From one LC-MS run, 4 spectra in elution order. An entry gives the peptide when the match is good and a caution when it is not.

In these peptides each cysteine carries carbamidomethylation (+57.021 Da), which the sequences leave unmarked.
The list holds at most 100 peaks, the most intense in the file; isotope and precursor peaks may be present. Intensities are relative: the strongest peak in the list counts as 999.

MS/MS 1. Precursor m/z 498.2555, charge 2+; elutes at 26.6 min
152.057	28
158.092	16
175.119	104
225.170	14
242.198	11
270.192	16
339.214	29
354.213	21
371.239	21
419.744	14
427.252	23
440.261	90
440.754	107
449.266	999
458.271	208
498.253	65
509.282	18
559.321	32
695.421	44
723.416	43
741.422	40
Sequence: RLS(ph)TSPVR (confidence 90%) / RLSTS(ph)PVR (confidence 5%)
Modifications: phosphorylation on S3
Formula: C38H71N14O15P
Error: +0.4 ppm
Share of listed intensity explained: 87%
Source protein: Band 4.1-like protein 3 (EPB41L3, Q9Y2J2)
Observed mass: 994.496 Da
Annotated peaks under the best match: precursor-H3PO4++ 449.266, y4 458.271, y1 175.119, b4-H3PO4 440.261, precursor++ 498.253, b7-H3PO4 723.416, y7-H3PO4 741.422, y5 559.321, b3-H3PO4 339.214, y3-NH3 354.213, y3 371.239, y1-NH3 158.092, b2 270.192, a2 242.198

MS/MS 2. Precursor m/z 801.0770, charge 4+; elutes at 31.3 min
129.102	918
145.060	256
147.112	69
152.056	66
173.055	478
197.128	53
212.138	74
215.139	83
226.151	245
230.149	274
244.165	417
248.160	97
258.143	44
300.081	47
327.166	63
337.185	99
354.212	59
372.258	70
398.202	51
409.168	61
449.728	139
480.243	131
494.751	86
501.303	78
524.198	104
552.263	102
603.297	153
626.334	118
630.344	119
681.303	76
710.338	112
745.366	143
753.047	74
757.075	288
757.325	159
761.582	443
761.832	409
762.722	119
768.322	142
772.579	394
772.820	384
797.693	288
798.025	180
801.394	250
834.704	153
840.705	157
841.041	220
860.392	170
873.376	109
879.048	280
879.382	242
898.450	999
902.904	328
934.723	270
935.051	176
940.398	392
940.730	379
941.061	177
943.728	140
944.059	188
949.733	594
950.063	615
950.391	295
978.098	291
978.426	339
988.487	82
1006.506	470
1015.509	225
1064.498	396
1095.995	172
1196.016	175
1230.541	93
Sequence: unassigned
Observed mass: 3200.279 Da

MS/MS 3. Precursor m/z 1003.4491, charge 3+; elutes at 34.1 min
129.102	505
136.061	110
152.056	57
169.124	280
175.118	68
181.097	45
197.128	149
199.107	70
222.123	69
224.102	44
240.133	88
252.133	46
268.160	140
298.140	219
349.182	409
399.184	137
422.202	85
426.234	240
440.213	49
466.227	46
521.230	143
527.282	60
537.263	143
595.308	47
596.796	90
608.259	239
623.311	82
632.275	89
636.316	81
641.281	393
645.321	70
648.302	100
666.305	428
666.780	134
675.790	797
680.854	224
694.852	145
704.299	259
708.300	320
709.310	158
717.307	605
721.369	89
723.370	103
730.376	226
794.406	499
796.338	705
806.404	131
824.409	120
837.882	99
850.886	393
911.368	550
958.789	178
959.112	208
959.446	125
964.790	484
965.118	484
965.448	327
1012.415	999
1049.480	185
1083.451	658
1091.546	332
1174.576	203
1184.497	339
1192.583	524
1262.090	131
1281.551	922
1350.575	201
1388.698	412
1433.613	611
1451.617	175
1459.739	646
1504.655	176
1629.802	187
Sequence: (pyro)-QEKPAEKPAETPVATS(ph)PTATDSTSGDSSR (confidence 98%)
Modifications: cyclisation to pyroglutamate on the N-terminus and phosphorylation on S16
Formula: C120H195N34O54P
Error: -1.4 ppm
Share of listed intensity explained: 64%
Source protein: UV excision repair protein RAD23 homolog B (RAD23B, P54727)
Observed mass: 3007.325 Da
Annotated peaks: y10 1012.415, y13 1281.551, y14-H3PO4++ 675.790, y8 796.338, y11 1083.451, b14 1459.739, y9 911.368, b11 1192.583, b7 794.406, b6 666.305, b13 1388.698, y3 349.182, y13++ 641.281, y12 1184.497, b10 1091.546, internal EKPA 426.234, y6 608.259, b14++ 730.376, internal PAE 298.140, b11-H2O 1174.576, y14-H3PO4 1350.575, b16-H3PO4 1629.802, b20++ 1049.480, y15-H3PO4 1451.617, internal PV 197.128, b13++ 694.852, b5 537.263, y5 521.230, internal PAET 399.184, b6-H2O 648.302, b11++ 596.796, b14-H2O++ 721.369, y13-H2O++ 632.275, b12-H2O++ 636.316, internal TP 199.107, b12++ 645.321, y1 175.118, internal PAETPV 595.308, b4 466.227, internal TP-H2O 181.097

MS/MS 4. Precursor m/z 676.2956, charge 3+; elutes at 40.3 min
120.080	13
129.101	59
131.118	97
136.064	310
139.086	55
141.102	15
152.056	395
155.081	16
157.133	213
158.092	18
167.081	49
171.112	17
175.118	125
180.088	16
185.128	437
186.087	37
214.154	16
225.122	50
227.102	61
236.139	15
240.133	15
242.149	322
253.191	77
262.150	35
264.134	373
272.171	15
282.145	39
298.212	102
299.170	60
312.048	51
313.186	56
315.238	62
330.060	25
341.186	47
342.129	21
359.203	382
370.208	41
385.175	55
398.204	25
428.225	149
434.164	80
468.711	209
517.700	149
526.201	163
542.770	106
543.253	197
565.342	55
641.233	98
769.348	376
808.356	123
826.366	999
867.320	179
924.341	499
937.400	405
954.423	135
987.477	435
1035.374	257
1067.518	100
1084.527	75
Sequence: unidentified
Observed mass: 2025.865 Da

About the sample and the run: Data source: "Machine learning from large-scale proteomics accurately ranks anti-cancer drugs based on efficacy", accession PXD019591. Taxon: Homo sapiens. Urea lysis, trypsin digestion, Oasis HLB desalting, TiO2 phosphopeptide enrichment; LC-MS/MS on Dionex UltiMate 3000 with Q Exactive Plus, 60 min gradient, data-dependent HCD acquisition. Recorded for this sample: material: cancer cell line. Enzymatic digestion was performed using trypsin. Measured on Q Exactive Plus.